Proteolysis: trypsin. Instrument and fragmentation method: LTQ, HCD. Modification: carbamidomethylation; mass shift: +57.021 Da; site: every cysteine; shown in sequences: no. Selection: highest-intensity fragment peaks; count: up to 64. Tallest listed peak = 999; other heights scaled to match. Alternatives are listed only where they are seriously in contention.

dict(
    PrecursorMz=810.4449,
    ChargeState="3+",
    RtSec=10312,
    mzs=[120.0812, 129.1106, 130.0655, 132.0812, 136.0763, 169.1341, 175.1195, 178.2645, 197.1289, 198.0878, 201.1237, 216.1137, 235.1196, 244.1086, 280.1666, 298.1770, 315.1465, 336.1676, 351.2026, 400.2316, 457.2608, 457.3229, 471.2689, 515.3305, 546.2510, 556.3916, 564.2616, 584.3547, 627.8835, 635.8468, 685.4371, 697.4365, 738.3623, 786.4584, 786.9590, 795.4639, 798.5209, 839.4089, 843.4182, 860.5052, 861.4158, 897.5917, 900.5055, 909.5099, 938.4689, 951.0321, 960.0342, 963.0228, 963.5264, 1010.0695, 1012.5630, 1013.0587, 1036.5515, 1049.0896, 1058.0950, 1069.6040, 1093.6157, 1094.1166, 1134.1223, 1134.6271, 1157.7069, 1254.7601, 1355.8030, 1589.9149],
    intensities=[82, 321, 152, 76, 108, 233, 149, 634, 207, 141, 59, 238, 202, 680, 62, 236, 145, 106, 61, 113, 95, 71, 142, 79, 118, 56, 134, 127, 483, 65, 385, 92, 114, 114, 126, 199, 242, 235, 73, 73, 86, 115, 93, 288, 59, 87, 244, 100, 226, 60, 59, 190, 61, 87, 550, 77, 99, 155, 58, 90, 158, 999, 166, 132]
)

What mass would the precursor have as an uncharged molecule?
Neutral mass = 3 × (m/z − 1.00728) = 2428.313 Da.

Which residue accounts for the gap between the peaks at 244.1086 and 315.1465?
The match is alanine (A): gap 71.0379, residue mass 71.0371.

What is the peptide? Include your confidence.
GWAPVTPMPHTPPYVLGLINLR (confident)

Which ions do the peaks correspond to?
175.1195: y1, 515.3305: y4, 685.4371: y6, 798.5209: y7, 897.5917: y8, 1157.7069: y10, 1254.7601: y11, 627.8835: y11++, 1355.8030: y12, 1589.9149: y14, 795.4639: y14++, 909.5099: y16++, 960.0342: y17++, 1058.0950: y19++, 1093.6157: y20++, 244.1086: b2, 315.1465: b3, 786.4584: y14-H2O++, 900.5055: y16-H2O++, 951.0321: y17-H2O++, 1049.0896: y19-H2O++, 216.1137: a2, 169.1341: int(PV-CO), 197.1289: int(PV), 201.1237: int(VT), 235.1196: int(PH), 280.1666: int(PVT-H2O), 298.1770: int(PVT), 336.1676: int(PHT), 564.2616: int(PMPHT), 136.0763: imm Y, 786.9590: y14-H2O++ M+1, 1094.1166: y20++ M+1

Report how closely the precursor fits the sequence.
With a calculated m/z of 810.4436, the error comes to +1.6 ppm.

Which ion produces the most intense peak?
You are looking at y11 at m/z 1254.7601, which corresponds to the last 11 residues (PPYVLGLINLR), charge 1+.

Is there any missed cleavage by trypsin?
No missed cleavages.